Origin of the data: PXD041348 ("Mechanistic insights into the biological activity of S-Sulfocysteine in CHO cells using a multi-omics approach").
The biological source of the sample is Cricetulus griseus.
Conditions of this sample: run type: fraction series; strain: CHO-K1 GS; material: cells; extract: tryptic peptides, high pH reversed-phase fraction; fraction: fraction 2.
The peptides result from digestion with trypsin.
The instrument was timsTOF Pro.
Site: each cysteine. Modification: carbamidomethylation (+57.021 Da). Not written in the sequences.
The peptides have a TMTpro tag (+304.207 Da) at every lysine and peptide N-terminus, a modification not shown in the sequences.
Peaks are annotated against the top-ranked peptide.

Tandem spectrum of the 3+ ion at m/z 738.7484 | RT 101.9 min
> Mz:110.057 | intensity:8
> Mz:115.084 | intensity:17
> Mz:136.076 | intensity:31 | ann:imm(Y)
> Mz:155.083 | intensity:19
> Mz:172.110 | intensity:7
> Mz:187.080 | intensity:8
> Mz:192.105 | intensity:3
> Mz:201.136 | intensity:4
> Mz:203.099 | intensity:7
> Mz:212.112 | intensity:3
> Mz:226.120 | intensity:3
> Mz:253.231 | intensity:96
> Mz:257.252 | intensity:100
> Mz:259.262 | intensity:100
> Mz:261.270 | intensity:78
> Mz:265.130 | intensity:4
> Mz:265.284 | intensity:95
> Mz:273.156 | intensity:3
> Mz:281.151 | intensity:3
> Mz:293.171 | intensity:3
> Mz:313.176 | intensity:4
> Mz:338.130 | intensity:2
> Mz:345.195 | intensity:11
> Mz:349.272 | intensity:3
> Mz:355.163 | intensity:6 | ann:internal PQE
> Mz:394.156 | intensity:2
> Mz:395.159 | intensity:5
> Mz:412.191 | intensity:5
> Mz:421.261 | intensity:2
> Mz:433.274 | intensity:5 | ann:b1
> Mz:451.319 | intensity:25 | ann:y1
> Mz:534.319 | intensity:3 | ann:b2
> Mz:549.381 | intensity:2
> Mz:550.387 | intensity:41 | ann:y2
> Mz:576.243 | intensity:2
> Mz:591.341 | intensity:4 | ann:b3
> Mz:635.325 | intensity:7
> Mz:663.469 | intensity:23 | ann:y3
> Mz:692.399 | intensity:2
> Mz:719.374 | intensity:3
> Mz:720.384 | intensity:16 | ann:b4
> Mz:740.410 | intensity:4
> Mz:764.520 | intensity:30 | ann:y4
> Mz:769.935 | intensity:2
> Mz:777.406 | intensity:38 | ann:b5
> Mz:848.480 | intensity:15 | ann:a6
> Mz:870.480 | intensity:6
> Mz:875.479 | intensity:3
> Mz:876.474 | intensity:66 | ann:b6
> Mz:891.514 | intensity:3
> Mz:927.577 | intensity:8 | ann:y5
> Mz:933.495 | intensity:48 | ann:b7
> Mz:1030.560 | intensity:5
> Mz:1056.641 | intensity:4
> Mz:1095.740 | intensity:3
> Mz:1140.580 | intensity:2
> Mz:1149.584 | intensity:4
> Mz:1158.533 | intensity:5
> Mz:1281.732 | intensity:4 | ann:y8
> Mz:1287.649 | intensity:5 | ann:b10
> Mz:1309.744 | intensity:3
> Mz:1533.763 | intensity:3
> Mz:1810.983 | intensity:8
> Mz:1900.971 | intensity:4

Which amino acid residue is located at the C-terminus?
Lysine, K.

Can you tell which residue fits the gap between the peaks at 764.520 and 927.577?
Peak-to-peak difference 163.057; matches tyrosine (Y), residue mass 163.063.

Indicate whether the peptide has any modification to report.
No, none.

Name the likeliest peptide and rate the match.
{"QTGEGVGPQEYTLVK": 0.99}

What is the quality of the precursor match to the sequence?
A theoretical m/z of 738.7469 puts the error at +2.0 ppm.

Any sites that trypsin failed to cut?
No, none.

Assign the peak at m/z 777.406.
Peak m/z 777.406 -> b5: the first 5 residues (QTGEG), charge 1+.

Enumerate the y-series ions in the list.
y1, y2, y3, y4, y5 and y8.